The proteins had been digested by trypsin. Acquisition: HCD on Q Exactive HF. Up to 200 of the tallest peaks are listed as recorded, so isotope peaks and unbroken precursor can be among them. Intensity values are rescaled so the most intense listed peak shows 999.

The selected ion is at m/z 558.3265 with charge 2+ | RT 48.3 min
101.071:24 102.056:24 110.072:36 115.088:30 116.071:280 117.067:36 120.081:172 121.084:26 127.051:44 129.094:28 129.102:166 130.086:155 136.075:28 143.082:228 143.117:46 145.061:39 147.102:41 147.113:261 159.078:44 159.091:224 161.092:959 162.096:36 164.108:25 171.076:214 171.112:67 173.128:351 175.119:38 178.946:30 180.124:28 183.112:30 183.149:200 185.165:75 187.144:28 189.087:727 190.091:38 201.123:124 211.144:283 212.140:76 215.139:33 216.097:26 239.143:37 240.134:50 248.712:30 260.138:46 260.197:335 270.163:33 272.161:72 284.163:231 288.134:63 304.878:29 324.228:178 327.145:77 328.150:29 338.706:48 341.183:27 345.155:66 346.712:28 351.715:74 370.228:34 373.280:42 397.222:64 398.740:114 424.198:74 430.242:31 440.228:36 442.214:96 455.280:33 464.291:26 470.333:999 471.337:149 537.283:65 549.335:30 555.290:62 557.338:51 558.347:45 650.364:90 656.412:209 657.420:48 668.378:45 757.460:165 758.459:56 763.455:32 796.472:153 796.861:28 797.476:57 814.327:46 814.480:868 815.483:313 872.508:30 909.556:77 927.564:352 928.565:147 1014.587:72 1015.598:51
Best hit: TSLGTWPILK
Conf.: 99%
Modified residues: none
Calculated mass: 1114.6386 Da
Error: -0.2 ppm
Cleavages seen: 8 of 9
Peptide ends: one end was not made by the enzyme
Residues whose order the peaks leave open: T1-S2
Ions assigned:
470.333 y4
161.092 a2
814.480 y7
189.087 b2
927.564 y8
173.128 int(SL-CO)
260.197 y2
815.483 y7 13C
211.144 int(PI)
147.113 y1
284.163 b3-H2O
159.091 Imm-W
171.076 b2-H2O
656.412 y5
183.149 int(PI-CO)
324.228 int(PIL)
129.102 y1-H2O
757.460 y6
130.086 y1-NH3
796.472 y7-H2O
471.337 y4 13C
928.565 y8 13C
201.123 int(SL)
398.740 y7-H2O++
327.145 int(GTW-H2O)
909.556 y8-H2O
272.161 int(LGT)
171.112 int(LG)
345.155 int(GTW)
397.222 int(WPI)
288.134 int(TW)
797.476 y7-H2O 13C
758.459 y6 13C
657.420 y5 13C
143.117 int(LG-CO)
260.138 int(TW-CO)
373.280 y3
190.091 b2 13C
162.096 a2 13C
370.228 y6-H2O++
455.280 y8-H2O++
183.112 int(SL-H2O)
328.150 int(GTW-H2O) 13C
341.183 b4-H2O
464.291 y8++